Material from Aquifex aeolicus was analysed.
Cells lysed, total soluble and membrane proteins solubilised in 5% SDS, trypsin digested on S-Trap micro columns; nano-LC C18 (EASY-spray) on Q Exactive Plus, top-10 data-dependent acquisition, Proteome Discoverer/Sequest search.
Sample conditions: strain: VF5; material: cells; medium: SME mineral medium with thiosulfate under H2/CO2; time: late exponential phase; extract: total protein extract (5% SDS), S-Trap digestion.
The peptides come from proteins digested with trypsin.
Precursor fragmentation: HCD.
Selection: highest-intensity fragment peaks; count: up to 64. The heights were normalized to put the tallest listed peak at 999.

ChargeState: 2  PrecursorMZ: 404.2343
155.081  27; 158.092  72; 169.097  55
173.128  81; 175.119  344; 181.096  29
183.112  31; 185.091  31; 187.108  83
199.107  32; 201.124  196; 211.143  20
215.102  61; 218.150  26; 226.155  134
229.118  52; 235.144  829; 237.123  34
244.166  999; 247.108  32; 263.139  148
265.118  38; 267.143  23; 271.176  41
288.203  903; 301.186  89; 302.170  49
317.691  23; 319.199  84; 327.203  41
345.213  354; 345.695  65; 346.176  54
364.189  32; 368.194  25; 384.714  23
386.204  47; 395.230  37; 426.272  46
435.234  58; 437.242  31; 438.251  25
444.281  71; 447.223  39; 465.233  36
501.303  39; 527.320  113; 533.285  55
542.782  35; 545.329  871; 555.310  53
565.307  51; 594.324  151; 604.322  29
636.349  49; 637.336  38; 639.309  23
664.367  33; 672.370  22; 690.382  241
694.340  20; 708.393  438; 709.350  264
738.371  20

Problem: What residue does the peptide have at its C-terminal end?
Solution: Lysine [K].

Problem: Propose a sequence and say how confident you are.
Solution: VYTVTPK (confidence 99%)

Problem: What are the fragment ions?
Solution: 244.166 y2, 545.329 y5, 235.144 a2, 708.393 y6, 345.213 y3, 690.382 y6-H2O, 201.124 internal TV, 263.139 b2, 226.155 y2-H2O, 527.320 y5-H2O, 173.128 internal TV-CO, 444.281 y4, 345.695 y6-H2O++, 346.176 b3-H2O, 302.170 internal TVT, 426.272 y4-H2O, 327.203 y3-H2O, 265.118 internal YT, 395.230 precursor-H2O++, 465.233 internal YTVT, 237.123 internal YT-CO, 364.189 b3, 247.108 internal YT-H2O, 199.107 internal TP, 183.112 internal TV-H2O, 181.096 internal TP-H2O

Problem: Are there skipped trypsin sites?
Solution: It has none.

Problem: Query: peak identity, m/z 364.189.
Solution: Ion: b3. m/z: 364.189. Corresponds to the first 3 residues (VYT), charge 1+.

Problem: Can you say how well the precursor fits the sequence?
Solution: The error is +0.3 ppm relative to the theoretical m/z of 404.2342.

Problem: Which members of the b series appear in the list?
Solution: b2 and b3.